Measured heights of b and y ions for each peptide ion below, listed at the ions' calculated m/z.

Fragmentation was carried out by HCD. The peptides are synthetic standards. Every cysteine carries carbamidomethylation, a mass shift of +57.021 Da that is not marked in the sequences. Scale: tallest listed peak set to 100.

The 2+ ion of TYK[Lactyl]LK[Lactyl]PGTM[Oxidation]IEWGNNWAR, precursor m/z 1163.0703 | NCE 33
175.119=13 y1|246.156=5 y2|265.118=7 b2|432.235=6 y3|465.234=100 b3|546.278=5 y4|578.318=10 b4|647.342=2 b10++|660.321=3 y5|717.343=17 y6
774.357=8 y13++|778.435=4 b5|833.413=2 b13++|874.415=2 y14++|903.422=35 y7|1032.465=17 y8|1145.549=14 y9|1292.584=3 y10|1450.653=6 y12|1547.706=43 y13
1747.822=4 y14

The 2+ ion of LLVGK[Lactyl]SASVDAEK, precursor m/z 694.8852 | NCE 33
147.113=50 y1|227.175=75 b2|276.155=7 y2|347.193=14 y3|371.229=6 b7++|462.219=19 y4|503.756=7 y9++|532.267=4 y10++|561.288=10 y5|581.801=5 y11++
648.320=19 y6|719.357=27 y7|806.389=82 y8|1006.505=19 y9|1063.527=100 y10|1162.595=52 y11

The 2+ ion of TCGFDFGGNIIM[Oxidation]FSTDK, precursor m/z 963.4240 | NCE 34
147.113=24 y1|262.140=23 y2|319.107=100 b3|363.187=22 y3|450.219=54 y4|597.288=70 y5|744.323=58 y6|857.407=42 y7|970.491=12 y8|1141.556=29 y10
1198.577=67 y11|1345.646=27 y12|1460.673=31 y13

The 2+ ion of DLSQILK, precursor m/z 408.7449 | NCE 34
147.113=54 y1|229.118=26 b2|260.197=69 y2|373.281=33 y3|501.340=8 y4|588.372=100 y5

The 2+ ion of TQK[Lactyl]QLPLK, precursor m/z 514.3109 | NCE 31
147.113=92 y1|230.114=43 b2|260.197=17 y2|357.250=100 y3|399.758=9 y6++|430.230=35 b3|463.787=5 y7++|470.334=29 y4|558.288=7 b4|598.392=15 y5
671.372=2 b5|798.508=79 y6|926.567=5 y7